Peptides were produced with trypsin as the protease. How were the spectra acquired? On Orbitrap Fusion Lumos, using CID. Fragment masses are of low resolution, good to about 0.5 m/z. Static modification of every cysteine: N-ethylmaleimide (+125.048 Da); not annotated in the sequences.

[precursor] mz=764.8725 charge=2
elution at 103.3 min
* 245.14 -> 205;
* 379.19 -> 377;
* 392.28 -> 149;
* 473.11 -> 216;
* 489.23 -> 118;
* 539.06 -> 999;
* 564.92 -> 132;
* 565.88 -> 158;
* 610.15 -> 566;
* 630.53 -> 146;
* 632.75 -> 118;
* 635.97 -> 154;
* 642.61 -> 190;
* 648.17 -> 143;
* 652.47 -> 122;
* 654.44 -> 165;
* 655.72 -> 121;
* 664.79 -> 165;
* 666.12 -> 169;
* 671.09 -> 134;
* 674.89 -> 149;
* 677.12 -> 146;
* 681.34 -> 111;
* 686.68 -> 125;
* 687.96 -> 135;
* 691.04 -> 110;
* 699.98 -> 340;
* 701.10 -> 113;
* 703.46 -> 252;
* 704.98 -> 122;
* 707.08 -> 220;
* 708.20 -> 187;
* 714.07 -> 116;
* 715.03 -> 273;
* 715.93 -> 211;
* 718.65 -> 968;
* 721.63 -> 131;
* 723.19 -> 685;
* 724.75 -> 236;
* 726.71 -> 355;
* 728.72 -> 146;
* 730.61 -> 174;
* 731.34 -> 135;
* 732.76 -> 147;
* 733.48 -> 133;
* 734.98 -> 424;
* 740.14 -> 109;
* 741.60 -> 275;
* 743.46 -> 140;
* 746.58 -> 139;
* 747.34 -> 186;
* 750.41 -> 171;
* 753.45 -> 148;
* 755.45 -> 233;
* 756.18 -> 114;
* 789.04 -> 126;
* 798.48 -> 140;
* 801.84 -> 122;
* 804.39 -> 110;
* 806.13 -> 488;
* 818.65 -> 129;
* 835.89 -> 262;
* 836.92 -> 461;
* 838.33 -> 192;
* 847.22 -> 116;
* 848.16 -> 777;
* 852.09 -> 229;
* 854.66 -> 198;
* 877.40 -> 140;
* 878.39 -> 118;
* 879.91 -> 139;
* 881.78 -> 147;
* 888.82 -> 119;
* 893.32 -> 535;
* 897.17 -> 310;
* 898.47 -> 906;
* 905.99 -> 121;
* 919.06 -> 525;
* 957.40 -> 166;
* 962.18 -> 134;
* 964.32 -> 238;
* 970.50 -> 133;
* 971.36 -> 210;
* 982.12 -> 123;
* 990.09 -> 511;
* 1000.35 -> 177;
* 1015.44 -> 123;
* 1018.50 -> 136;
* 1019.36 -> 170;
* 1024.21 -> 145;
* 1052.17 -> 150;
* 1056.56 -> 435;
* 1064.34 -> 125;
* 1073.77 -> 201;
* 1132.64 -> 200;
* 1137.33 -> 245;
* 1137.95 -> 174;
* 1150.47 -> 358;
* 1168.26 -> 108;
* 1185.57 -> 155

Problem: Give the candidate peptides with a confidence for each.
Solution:
1. DEVEYGIIAFMNK	high

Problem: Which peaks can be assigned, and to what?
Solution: 539.06 y4 | 723.19 y6 | 610.15 y5 | 893.32 y8 | 806.13 b7 | 1056.56 y9 | 1137.33 b10 | 473.11 b4 | 642.61 y11^2+ | 635.97 b5